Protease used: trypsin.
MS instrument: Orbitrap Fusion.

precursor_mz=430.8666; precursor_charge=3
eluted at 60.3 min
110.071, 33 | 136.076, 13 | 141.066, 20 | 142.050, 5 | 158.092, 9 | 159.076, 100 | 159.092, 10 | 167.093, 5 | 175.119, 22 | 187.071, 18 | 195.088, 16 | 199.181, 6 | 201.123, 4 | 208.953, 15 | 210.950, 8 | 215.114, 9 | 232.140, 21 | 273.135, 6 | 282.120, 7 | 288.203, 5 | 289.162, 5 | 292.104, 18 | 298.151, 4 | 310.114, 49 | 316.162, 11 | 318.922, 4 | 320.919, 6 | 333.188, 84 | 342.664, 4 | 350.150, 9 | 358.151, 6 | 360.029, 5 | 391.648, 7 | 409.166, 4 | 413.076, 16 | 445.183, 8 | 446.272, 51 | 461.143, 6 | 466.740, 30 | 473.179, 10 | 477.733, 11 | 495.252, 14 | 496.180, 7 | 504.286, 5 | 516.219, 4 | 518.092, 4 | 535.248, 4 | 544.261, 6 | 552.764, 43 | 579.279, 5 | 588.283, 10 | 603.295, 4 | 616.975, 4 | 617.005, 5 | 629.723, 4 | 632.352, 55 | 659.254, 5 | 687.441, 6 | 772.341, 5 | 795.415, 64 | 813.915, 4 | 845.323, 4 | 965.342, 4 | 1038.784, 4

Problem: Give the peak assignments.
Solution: 175.119 y1, 232.140 y2, 333.188 y3, 446.272 y4, 632.352 y5, 795.415 y6, 466.740 y7^2, 495.252 y8^2, 552.764 y9^2, 588.283 y10^2, 187.071 b2, 496.180 b5, 845.323 b7, 158.092 y1-17, 215.114 y2-17, 316.162 y3-17, 579.279 y10-18^2, 159.076 a2, 167.093 GH-28 internal, 195.088 GH internal, 310.114 DGH internal, 350.150 YW internal, 358.151 GHY internal, 473.179 DGHY internal, 110.071 H immonium, 136.076 Y immonium, 159.092 W immonium

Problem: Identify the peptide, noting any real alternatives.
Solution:
- DADGHYWITGR - firm

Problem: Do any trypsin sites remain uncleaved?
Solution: The peptide contains none.

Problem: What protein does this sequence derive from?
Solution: Acetyl-coenzyme A synthetase (CHLRE_07g353450v5, A8JFR9), residues 525 to 535.

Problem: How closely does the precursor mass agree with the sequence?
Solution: Compared with the calculated m/z (430.8669), the error amounts to -0.7 ppm.

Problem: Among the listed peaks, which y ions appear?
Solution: y1, y2, y3, y4, y5, y6, y7, y8, y9 and y10.